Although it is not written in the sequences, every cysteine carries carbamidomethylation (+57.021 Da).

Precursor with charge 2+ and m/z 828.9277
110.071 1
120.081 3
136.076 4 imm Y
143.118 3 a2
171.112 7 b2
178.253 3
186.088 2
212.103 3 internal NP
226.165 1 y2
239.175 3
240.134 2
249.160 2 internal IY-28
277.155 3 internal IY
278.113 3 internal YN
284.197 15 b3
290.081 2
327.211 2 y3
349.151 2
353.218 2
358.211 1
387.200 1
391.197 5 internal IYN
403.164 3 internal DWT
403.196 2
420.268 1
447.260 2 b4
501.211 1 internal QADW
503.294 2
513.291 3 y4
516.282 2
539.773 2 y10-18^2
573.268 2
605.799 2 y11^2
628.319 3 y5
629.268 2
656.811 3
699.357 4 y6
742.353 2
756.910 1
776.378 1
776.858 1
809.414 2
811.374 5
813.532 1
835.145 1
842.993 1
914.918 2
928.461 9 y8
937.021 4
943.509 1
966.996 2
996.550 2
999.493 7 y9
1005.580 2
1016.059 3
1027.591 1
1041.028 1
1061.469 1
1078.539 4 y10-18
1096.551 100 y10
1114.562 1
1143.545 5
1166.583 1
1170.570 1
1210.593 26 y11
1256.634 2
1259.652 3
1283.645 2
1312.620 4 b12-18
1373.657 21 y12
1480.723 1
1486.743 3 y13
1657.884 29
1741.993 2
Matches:
#1 AVIYNPATQADWTAK[Label:13C(6)15N(2)] | very high, 99%
Mods: a heavy SILAC label on K15; Formula: C69[13C]6H113N17[15N]2O23; Calculated monoisotopic mass: 1655.8399 Da; Precursor error: +0.6 ppm; Backbone bonds with an ion: 11 of 14; Order not shown by the fragments: A1-V2, T8-Q9, A14-K15

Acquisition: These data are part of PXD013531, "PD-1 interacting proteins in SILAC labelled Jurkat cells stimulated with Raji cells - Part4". Organism(s): Homo sapiens. For digestion, trypsin was used. Recorded on Orbitrap Fusion Lumos. Where isotope peaks gave a fragment's charge, it was converted to its singly charged m/z.